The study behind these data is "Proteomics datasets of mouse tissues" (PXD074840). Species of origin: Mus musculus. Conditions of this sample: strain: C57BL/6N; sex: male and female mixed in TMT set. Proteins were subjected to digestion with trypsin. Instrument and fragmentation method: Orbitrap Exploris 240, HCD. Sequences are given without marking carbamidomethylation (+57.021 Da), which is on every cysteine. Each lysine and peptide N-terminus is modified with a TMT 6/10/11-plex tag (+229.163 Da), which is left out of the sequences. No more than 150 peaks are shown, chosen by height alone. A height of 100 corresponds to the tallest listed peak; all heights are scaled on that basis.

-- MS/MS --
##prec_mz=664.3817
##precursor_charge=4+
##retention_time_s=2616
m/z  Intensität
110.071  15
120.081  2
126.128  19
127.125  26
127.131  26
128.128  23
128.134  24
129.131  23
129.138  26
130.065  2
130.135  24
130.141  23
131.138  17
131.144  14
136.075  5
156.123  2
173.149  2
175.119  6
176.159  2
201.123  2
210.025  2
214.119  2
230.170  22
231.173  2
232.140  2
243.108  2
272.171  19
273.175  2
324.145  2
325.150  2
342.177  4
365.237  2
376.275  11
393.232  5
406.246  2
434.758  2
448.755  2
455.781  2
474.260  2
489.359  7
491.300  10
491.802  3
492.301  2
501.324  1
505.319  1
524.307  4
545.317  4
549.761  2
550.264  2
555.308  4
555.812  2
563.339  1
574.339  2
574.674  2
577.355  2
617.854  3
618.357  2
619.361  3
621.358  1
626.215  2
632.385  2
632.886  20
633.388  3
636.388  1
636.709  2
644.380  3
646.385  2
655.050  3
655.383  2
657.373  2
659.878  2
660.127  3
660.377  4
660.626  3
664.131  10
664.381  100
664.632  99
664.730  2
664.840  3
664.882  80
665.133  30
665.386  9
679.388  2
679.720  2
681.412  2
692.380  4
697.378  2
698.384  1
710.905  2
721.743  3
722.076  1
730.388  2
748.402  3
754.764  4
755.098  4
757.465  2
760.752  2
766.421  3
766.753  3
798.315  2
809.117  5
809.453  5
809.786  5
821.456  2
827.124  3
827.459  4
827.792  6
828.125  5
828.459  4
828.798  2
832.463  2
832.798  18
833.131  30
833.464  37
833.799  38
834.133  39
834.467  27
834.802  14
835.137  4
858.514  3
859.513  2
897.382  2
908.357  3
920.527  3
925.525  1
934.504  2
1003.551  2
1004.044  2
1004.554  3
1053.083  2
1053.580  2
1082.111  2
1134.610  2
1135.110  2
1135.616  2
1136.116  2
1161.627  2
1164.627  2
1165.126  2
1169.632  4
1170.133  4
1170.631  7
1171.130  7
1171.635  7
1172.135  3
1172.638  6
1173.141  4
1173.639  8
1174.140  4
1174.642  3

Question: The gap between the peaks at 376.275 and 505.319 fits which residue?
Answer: Delta = 129.044; match: glutamate (E) (residue mass 129.043).

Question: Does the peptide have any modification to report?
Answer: No reportable modification.

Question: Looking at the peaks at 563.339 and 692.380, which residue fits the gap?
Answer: The distance between the peaks is 129.041, which fits the residue mass of glutamate (E), 129.043.

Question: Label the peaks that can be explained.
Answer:
m/z 376.275: y1
m/z 505.319: y2
m/z 619.361: y3
m/z 748.402: y4
m/z 617.854: y6^2+
m/z 574.339: y8^3+
m/z 925.525: y9^2+
m/z 655.050: y10^3+
m/z 1082.111: y12^2+
m/z 721.743: y12^3+
m/z 754.764: y13^3+
m/z 393.232: b1
m/z 563.339: b3
m/z 692.380: b4
m/z 934.504: b6
m/z 646.385: b7^2+
m/z 710.905: b8^2+
m/z 679.388: b11^3+
m/z 730.388: y4-18
m/z 365.237: a1
m/z 659.878: p-18^4+
m/z 660.127: p-17^4+
m/z 664.381: p^4+
m/z 136.075: imm(Y)
m/z 230.170: tag ion
m/z 126.128: reporter ion
m/z 127.125: reporter ion
m/z 127.131: reporter ion
m/z 128.128: reporter ion
m/z 128.134: reporter ion
m/z 129.131: reporter ion
m/z 129.138: reporter ion
m/z 130.135: reporter ion
m/z 130.141: reporter ion
m/z 131.138: reporter ion
m/z 131.144: reporter ion
m/z 231.173: tag ion isotope
m/z 574.674: y8^3+ isotope
m/z 618.357: y6^2+ isotope
m/z 655.383: y10^3+ isotope
m/z 660.377: p-17^4+ isotope
m/z 660.626: p-17^4+ 2nd isotope
m/z 664.632: p^4+ isotope
m/z 664.882: p^4+ 2nd isotope
m/z 665.133: p^4+ 3rd isotope
m/z 679.720: b11^3+ isotope
m/z 722.076: y12^3+ isotope
m/z 755.098: y13^3+ isotope

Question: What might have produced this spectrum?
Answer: YVAEIEKEKEENEK (prob. 0.99)

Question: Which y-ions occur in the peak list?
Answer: y1, y2, y3, y4, y6, y8, y9, y10, y12 and y13.

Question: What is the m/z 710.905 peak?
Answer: The peak at m/z 710.905 belongs to b8^2+, i.e. the first 8 residues (YVAEIEKE), charge 2+.